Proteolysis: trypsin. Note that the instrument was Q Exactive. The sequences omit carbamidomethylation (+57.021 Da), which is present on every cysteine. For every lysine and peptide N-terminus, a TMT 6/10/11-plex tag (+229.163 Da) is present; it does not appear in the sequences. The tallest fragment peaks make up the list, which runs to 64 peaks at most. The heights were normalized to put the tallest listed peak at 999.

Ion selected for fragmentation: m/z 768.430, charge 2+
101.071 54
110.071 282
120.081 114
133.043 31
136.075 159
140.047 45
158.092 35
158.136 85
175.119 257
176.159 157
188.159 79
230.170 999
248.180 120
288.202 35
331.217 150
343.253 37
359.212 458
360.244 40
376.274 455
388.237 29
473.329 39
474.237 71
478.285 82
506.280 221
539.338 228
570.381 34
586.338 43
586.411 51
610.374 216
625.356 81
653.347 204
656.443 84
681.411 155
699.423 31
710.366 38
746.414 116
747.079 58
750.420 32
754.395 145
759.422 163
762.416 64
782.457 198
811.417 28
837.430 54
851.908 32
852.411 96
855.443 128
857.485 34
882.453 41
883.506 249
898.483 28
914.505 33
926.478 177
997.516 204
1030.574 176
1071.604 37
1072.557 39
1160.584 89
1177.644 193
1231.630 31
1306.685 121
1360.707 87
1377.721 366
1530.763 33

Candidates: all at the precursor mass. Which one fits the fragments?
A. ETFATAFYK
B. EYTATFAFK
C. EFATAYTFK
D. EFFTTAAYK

Selected: D, EFFTTAAYK. Matched b and y ions stand at 6 for A, 4 for B, 6 for C and 16 for D.

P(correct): 99%
Assigned peaks: 376.274 = y1; 539.338 = y2; 610.374 = y3; 681.411 = y4; 782.457 = y5; 883.506 = y6; 1030.574 = y7; 1177.644 = y8; 359.212 = b1; 506.280 = b2; 653.347 = b3; 754.395 = b4; 855.443 = b5; 926.478 = b6; 997.516 = b7; 1160.584 = b8; 837.430 = b5-18; 331.217 = a1; 478.285 = a2; 625.356 = a3; 898.483 = a6; 759.422 = parent-18^2; 120.081 = imm F; 136.075 = imm Y; 230.170 = whole tag